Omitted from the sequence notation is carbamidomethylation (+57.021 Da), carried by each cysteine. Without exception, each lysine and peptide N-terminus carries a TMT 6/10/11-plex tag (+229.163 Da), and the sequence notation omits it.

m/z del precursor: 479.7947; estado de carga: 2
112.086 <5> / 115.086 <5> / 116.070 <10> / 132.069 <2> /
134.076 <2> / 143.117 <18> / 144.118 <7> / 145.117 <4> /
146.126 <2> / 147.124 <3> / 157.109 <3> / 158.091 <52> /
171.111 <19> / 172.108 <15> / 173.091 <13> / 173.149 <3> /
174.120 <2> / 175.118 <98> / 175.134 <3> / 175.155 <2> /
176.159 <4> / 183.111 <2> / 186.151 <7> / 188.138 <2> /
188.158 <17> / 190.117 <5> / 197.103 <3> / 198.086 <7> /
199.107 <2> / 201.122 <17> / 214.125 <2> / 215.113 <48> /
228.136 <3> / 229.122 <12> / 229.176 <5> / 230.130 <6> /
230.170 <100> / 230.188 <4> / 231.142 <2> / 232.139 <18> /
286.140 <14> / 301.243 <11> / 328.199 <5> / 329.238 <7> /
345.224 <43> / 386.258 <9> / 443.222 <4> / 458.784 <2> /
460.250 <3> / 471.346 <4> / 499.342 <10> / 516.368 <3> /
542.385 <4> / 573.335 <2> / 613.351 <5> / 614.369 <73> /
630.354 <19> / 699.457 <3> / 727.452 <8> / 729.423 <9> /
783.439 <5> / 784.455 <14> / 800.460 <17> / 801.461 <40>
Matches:
* VGIDLGR - 99%
Elemental formula: C39[13C]4H76N11[15N]O12 | Monoisotopic mass: 957.5810 Da | Cleavages seen: 6 of 6 | Order taken from the database: none
Peak assignments: 112.086 = R-NH3 immonium | 143.117 = internal-GI-CO | 157.109 = y1-H2O | 158.091 = y1-NH3 | 171.111 = internal-GI | 175.118 = y1 | 215.113 = y2-NH3 | 230.170 = cleaved tag | 232.139 = y2 | 286.140 = internal-GID | 301.243 = a1 | 328.199 = y3-NH3 | 329.238 = b1 | 345.224 = y3 | 386.258 = b2 | 443.222 = y4-NH3 | 460.250 = y4 | 471.346 = a3 | 499.342 = b3 | 573.335 = y5 | 614.369 = b4 | 630.354 = y6 | 699.457 = a5 | 727.452 = b5

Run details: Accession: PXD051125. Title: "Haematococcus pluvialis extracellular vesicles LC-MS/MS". The study profiles the proteins of extracellular vesicles isolated from the culture medium of the microalga Haematococcus pluvialis at three growth stages (green vegetative motile, green nonmotile, red nonmotile cyst), grown under high light and sodium acetate stress. Two biological replicates per stage were TMT-labelled, pooled, and fractionated by HPLC before LC-MS/MS. Sample conditions: organism: Haematococcus pluvialis; material: extracellular vesicles from culture medium; treatment: high light (350 µmol/m2/s) and sodium acetate (45 mM) stress; extract: exosome protein extraction kit, tryptic peptides; method: TMT labelling, HPLC fractionation, LC-MS/MS. Protein cleavage by trypsin.